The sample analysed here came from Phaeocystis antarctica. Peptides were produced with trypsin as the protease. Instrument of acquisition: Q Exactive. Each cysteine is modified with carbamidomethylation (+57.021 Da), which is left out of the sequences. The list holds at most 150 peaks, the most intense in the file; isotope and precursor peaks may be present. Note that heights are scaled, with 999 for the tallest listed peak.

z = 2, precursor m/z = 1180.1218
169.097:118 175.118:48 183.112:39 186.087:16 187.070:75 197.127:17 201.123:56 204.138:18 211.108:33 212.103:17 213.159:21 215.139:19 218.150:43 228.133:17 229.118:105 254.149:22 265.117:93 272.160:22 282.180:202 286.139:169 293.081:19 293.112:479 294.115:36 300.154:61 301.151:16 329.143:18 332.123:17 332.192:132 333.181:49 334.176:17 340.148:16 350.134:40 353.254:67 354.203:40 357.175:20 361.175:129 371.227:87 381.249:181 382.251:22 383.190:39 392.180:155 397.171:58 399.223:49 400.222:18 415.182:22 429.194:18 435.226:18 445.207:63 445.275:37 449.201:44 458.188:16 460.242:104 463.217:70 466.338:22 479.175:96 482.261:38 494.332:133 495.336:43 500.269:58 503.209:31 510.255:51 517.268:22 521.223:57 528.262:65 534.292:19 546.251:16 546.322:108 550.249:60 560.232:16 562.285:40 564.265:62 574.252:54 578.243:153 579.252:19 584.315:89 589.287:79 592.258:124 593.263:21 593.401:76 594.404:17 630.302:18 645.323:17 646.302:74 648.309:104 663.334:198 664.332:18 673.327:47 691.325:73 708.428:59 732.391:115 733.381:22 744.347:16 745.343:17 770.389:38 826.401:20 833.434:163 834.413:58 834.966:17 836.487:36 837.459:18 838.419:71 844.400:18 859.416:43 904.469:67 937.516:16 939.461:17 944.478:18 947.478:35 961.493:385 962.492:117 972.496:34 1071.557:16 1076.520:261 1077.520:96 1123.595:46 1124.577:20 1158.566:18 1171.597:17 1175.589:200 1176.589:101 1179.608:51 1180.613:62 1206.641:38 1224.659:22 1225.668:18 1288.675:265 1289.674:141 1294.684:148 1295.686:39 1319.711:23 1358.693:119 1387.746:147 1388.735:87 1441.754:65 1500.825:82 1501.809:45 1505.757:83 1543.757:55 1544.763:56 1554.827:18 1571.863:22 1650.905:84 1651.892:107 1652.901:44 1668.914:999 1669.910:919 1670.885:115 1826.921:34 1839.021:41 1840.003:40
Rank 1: not identified